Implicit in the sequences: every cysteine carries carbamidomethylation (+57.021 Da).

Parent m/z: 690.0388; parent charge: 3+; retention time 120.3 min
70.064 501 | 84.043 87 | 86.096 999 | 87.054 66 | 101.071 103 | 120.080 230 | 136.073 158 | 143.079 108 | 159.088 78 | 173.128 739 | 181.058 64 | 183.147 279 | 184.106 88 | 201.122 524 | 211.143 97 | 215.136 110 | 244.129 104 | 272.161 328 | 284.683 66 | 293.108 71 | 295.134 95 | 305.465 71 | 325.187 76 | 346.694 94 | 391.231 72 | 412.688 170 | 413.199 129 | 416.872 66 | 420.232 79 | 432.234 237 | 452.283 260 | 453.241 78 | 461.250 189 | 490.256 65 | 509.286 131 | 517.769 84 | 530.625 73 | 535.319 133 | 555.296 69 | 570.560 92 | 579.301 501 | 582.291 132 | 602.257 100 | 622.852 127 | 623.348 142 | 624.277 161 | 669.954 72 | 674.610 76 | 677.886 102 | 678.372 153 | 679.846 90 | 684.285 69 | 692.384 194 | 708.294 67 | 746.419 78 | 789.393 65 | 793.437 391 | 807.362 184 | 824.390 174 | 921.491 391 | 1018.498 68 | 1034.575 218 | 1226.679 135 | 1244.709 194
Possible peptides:
1. SLAFYNQPIIQTLFWAR - 0.99
Modified residues: none
Theoretical neutral mass: 2067.0942 Da
Intensity explained: 73%
From protein: Cytochrome B (norB, I3R6L7)
Protein's organism: Haloferax mediterranei
Precursor neutral mass: 2067.095 Da
Residues the ladder does not order: S1-L2, F4-Y5, N6-Q7, P8-I9, W15-R17
Explained peaks: 432.234 [y_3] | 579.301 [y_4] | 692.384 [y_5] | 346.694 [y_5^2+] | 793.437 [y_6] | 921.491 [y_7] | 461.250 [y_7^2+] | 1034.575 [y_8] | 1244.709 [y_10] | 622.852 [y_10^2+] | 201.122 [b_2] | 272.161 [b_3] | 582.291 [b_5] | 824.390 [b_7] | 677.886 [y_11-H2O^2+] | 678.372 [y_11-NH3^2+] | 807.362 [b_7-NH3] | 173.128 [a_2] | 183.147 [internal-PI-CO] | 211.143 [internal-PI] | 215.136 [internal-TL] | 452.283 [internal-QPII] | 453.241 [internal-NQPI] | 70.064 [imm P] | 84.043 [imm Q-NH3] | 86.096 [imm L/I] | 87.054 [imm N] | 101.071 [imm Q] | 120.080 [imm F] | 136.073 [imm Y] | 623.348 [y_10^2+ isotope]

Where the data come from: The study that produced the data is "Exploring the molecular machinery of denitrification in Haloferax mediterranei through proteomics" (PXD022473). The sample is from Haloferax mediterranei ATCC 33500. Recorded for this sample: strain: R-4 (ATCC 33500); material: membrane fraction (detergent micelles); genotype: wild type; treatment: anaerobic with 50 mM nitrate (denitrifying); time: 6 days anaerobic incubation; medium: 20% salt water with 0.5% yeast extract; extract: Triton X-100 solubilised membrane proteins; method: reversed-phase peptide LC, positive ESI QTOF, Auto MS/MS. Digestion: trypsin. Fragmentation was done with CID.